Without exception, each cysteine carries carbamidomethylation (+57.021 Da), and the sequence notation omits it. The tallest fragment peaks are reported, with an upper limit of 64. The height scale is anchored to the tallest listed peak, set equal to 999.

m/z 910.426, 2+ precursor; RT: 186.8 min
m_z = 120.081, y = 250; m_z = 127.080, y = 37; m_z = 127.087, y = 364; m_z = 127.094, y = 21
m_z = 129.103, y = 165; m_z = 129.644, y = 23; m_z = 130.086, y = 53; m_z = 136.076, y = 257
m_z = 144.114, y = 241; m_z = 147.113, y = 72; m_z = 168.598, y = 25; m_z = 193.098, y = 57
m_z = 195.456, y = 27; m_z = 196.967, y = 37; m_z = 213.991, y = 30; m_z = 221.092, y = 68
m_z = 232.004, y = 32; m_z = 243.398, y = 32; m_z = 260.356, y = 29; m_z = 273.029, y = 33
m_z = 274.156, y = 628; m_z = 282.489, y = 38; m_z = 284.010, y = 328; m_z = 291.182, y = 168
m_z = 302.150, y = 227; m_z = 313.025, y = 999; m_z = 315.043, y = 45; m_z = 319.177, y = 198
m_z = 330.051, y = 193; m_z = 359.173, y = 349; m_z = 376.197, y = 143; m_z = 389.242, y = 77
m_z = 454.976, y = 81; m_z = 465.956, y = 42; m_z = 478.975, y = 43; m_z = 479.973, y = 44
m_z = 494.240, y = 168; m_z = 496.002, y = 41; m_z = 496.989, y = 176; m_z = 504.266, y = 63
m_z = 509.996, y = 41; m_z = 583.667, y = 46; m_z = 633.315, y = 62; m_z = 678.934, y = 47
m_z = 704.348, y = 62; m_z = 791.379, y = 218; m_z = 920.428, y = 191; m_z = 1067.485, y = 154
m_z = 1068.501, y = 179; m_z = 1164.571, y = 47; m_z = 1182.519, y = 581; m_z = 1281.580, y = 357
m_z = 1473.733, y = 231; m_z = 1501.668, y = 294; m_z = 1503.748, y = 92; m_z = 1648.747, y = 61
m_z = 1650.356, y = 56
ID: K[+43.0058]FGYVDFESAEDLEK - 0.50 / [+43.0058]-KFGYVDFESAEDLEK - 0.45
The fragments leave the site open.
Source protein: Nucleolin (NCL, P19338) | Protein positions: 348-362 | Organism: Homo sapiens | Measured neutral mass: 1818.837 Da
Interpreted peaks (first sequence): 147.113: y_1; 389.242: y_3; 504.266: y_4; 633.315: y_5; 704.348: y_6; 791.379: y_7; 920.428: y_8; 1067.485: y_9; 1182.519: y_10; 1281.580: y_11; 1501.668: y_13; 1648.747: y_14; 319.177: b_2; 376.197: b_3; 129.103: y_1-H2O; 130.086: y_1-NH3; 302.150: b_2-NH3; 359.173: b_3-NH3; 144.114: a_1; 291.182: a_2; 193.098: int(GY-CO); 221.092: int(GY); 120.081: immonium F; 136.076: immonium Y

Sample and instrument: Species sampled: Homo sapiens. Sample details: strain: HEK293T; material: cells; method: Q Exactive, data-dependent MS/MS. Proteins were digested with trypsin. Tandem mass spectra were obtained by HCD.